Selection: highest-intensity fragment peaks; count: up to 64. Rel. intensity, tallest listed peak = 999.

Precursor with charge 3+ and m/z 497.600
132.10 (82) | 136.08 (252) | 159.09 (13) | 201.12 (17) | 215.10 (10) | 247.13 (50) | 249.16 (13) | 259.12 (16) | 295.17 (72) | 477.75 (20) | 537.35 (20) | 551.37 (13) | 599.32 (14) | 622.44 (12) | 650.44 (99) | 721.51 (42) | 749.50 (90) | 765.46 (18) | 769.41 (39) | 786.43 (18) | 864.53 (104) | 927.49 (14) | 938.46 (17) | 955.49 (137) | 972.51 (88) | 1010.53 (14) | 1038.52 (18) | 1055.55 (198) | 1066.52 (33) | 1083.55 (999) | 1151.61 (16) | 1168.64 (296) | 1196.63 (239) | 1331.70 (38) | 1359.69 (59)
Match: RPRSNSAWQIYL - very likely, 90%
Mods: none | Theoretical neutral mass: 1489.7790 Da | Backbone bonds with an ion: 5 of 11 | Source protein: Misshapen-like kinase 1 (MINK1, Q8N4C8) | Protein positions: 696-707 | Taxon: Homo sapiens | Precursor neutral mass: 1489.778 Da
Peak labels: 1083.55 (b9) | 1168.64 (a10) | 136.08 (immonium Y) | 1196.63 (b10) | 1055.55 (a9) | 955.49 (b8) | 132.10 (y1) | 295.17 (y2) | 1359.69 (b11) | 769.41 (b7) | 1331.70 (a11) | 1066.52 (b9-NH3) | 938.46 (b8-NH3) | 927.49 (a8) | 159.09 (immonium W)

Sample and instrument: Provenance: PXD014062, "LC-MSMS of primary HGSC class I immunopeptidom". The analysed material came from Homo sapiens. Experimental condition: material: ovarian tumor tissue; clinical group: high-grade serous ovarian carcinoma; extract: MHC class I immunoprecipitated peptides (W6/32). No protease was used to prepare these peptides. Which instrument? Q Exactive HF.